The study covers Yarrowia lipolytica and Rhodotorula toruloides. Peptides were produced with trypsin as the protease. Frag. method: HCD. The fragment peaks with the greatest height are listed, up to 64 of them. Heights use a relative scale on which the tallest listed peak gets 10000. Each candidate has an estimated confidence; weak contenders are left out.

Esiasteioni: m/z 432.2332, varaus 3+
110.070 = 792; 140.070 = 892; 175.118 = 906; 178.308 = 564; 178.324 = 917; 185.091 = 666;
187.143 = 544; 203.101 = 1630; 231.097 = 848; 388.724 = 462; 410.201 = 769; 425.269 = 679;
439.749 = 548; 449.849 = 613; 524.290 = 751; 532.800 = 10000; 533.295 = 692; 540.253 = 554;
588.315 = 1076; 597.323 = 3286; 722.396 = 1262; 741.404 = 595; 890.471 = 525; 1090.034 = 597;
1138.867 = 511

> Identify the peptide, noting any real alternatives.
TESVRPAEHIR
ID confidence: 0.99

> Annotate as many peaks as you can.
175.118 -> y1 | 425.269 -> y3 | 722.396 -> y6 | 439.749 -> y7(2+) | 532.800 -> y9(2+) | 597.323 -> y10(2+) | 231.097 -> b2 | 524.290 -> y9-17(2+) | 588.315 -> y10-18(2+) | 203.101 -> a2 | 110.070 -> imm(H)